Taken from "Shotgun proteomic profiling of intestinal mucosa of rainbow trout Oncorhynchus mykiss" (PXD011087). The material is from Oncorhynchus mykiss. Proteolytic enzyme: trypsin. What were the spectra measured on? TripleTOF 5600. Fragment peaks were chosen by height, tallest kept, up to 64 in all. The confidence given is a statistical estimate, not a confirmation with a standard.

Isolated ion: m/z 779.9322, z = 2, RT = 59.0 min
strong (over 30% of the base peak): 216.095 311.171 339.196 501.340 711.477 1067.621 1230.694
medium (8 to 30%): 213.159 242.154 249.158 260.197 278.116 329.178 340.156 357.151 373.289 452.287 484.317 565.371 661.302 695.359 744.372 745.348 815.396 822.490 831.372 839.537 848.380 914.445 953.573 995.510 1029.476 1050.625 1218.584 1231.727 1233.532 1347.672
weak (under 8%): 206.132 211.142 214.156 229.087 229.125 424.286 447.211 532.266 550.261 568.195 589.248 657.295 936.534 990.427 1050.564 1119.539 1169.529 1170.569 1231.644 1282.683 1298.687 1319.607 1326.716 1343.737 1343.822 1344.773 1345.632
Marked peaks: 260.197 (y2), 501.340 (y4), 711.477 (y6), 839.537 (y7), 953.573 (y8), 1067.621 (y9), 1230.694 (y10), 216.095 (b2), 329.178 (b3), 848.380 (b7), 484.317 (y4-NH3), 936.534 (y8-NH3), 1326.716 (y11-NH3), 311.171 (b3-H2O), 831.372 (b7-NH3), 278.116 (internal YN), 357.151 (internal NNQ), 452.287 (internal PIQL), 565.371 (internal PIQLL)
Suggested sequence: NTLYNNQPIQLLK, 0.99
Formula: C70H115N19O21; Precursor error: -1.1 ppm; Bonds covered: 8 of 12; Observed mass: 1557.850 Da; Residues whose order the peaks leave open: N1-T2, P8-I9, Q10-L11, L12-K13